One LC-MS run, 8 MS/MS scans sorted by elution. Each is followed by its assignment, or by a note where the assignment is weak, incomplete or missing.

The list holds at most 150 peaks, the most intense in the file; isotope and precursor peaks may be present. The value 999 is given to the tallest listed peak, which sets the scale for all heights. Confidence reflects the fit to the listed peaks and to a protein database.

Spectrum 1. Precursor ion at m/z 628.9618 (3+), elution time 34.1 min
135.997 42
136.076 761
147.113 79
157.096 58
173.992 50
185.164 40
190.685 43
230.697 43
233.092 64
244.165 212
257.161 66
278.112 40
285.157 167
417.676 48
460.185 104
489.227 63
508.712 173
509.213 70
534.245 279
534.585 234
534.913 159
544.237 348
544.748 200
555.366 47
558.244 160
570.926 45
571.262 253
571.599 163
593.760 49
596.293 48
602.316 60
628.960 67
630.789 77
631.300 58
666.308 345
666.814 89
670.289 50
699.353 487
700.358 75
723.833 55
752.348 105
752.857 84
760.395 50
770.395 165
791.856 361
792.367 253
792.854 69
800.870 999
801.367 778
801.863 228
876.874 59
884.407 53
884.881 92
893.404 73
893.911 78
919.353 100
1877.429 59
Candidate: no confident match

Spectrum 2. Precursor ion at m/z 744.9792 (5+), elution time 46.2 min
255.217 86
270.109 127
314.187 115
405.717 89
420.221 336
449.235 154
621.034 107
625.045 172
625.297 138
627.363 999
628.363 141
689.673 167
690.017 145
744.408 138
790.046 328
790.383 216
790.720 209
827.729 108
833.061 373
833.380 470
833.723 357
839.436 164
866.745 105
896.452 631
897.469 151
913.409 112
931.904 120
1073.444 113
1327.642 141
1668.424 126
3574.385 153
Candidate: ILPSVSHKPFASIDQGHINHNWDEVGPDPNQLR picked at isotope +3, 0.55
Peak assignments: 627.36 y5, 314.19 y5++, 839.44 y7, 420.22 y7++, 896.45 y8, 270.11 internal GPD, 628.36 y5 isotope

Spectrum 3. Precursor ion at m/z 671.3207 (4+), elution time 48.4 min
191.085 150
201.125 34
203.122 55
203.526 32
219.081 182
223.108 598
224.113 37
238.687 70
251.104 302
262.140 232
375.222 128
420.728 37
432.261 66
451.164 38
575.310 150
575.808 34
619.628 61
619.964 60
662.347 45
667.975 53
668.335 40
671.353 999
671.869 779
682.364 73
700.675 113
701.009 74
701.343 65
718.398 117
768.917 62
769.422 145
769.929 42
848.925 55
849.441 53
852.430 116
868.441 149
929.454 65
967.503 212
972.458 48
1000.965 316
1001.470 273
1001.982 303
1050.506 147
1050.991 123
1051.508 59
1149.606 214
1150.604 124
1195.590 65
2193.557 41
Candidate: SYLSMVGSC[Carbamidomethyl]C[Carbamidomethyl]TSAKPTVC[Carbamidomethyl]FLKER picked at isotope +1, 0.99
Residues the ladder does not order: S1-Y2, L3-M5, S12-K14, P15-V17, C18-L20, K21-R23
Peak assignments: 432.26 y3, 852.43 y6, 1149.61 y9, 575.31 y9++, 718.40 y12++, 768.92 y13++, 848.93 y14++, 619.63 y15+++, 972.46 y16++, 1000.97 y17++, 1050.51 y18++, 700.68 y18+++, 251.10 b2, 223.11 a2, 191.09 internal SM-CO, 201.13 internal LS, 219.08 internal SM, 224.11 a2 isotope, 575.81 y9++ isotope, 619.96 y15+++ isotope, 701.01 y18+++ isotope, 701.34 y18+++ 2nd isotope, 769.42 y13++ isotope, 769.93 y13++ 2nd isotope, 1001.47 y17++ isotope, 1150.60 y9 isotope

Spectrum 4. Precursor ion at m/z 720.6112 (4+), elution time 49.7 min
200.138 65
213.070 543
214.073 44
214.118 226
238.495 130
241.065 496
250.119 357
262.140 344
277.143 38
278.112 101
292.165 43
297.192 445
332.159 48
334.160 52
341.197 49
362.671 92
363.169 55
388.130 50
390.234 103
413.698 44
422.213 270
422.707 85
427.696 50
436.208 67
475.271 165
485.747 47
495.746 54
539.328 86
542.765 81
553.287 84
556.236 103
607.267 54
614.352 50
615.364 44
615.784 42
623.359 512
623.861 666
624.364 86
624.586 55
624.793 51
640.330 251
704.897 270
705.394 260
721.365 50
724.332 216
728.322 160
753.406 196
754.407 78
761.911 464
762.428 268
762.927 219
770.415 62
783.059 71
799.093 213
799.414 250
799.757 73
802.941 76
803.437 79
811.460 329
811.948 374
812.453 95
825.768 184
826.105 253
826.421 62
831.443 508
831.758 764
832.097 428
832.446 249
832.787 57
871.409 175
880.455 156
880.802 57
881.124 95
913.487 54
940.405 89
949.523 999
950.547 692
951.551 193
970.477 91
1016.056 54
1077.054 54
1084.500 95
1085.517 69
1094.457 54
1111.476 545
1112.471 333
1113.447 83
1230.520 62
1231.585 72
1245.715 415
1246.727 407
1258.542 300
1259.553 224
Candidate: C[Pyro-carbamidomethyl]PFPSRPDNGFVNYPAKPVLSYKDK, 0.75
Peak assignments: 262.14 y2, 390.23 y3, 640.33 y5, 214.12 y5+++, 753.41 y6, 949.52 y8, 475.27 y8++, 539.33 y9++, 1245.72 y11, 623.36 y11++, 704.90 y12++, 761.91 y13++, 811.46 y14++, 913.49 y16++, 799.09 y21+++, 831.44 y22+++, 880.46 y23+++, 241.07 b2, 388.13 b3, 728.32 b6, 940.41 b8, 1111.48 b10, 556.24 b10++, 1258.54 b11, 614.35 y11-H2O++, 802.94 y14-NH3++, 1094.46 b10-NH3, 213.07 a2, 200.14 internal AK, 250.12 internal NY-CO, 278.11 internal NY, 292.17 internal YK, 297.19 internal PAK, 332.16 internal FPS, 214.07 a2 isotope, 623.86 y11++ isotope, 624.36 y11++ 2nd isotope, 705.39 y12++ isotope, 754.41 y6 isotope, 803.44 y14-NH3++ isotope, 1112.47 b10 isotope, 1246.73 y11 isotope, 1259.55 b11 isotope

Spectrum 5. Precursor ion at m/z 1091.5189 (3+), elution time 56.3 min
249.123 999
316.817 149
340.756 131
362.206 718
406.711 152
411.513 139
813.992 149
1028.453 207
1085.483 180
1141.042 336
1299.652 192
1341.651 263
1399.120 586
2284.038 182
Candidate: TFLLDGDEVIITGHC[Carbamidomethyl]QGDGYRVGFGQC[Carbamidomethyl]AGK picked at isotope +2, 0.55
Peak assignments: 1299.65 y12, 1141.04 y21++, 249.12 b2, 362.21 b3

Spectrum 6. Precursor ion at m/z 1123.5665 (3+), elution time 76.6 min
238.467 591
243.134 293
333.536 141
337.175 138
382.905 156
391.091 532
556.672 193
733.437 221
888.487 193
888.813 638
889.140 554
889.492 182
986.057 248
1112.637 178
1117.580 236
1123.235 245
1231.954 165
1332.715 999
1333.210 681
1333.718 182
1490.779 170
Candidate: ELAC[Carbamidomethyl]DDPETEHVALIAVDYLNKHLLQGFR picked at isotope +2, 0.55
Peak assignments: 733.44 y6, 1112.64 y9, 986.06 y17++, 243.13 b2

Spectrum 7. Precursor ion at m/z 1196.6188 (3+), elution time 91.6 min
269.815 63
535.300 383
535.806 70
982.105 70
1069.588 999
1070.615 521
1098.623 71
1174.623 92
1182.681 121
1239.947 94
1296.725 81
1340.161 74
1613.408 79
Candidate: EHTFSSLLC[Carbamidomethyl]ASDAELSETLSLLLPPTVVKDSAR picked at isotope +1, 0.60
Peak assignments: 1069.59 y10, 535.30 y10++, 1182.68 y11, 535.81 y10++ isotope

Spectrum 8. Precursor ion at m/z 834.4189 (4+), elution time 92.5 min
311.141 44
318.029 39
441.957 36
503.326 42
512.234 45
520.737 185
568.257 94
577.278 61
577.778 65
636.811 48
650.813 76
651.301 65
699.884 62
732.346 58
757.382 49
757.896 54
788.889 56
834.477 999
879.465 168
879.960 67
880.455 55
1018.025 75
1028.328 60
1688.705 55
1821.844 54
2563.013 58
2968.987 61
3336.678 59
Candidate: VHRQEDMGSLFYLMLDVLETGC[Carbamidomethyl]HVLSRK picked at isotope +1, 0.90
Residues the ladder does not order: V1-S9, M14-D16, V17-K28
Peak assignments: 699.88 y12++, 879.47 y15++, 520.74 b9++, 577.28 b10++, 650.81 b11++, 732.35 b12++, 788.89 b13++, 311.14 internal FY, 577.78 b10++ isotope, 879.96 y15++ isotope, 880.46 y15++ 2nd isotope

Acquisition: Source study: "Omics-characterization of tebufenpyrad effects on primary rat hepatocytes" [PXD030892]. The sample was obtained from Rattus norvegicus. Cells lysed in IP lysis buffer; media proteins acetone-precipitated; urea denaturation, TCEP reduction, iodoacetamide alkylation, trypsin digestion, C18 tip desalting; LC-MS/MS on Q Exactive. Recorded for this sample: treatment: vehicle (DMSO); dose: 0 µM (1% DMSO); time: 24 h. Digestion of the proteins employed trypsin. Measured on Q Exactive.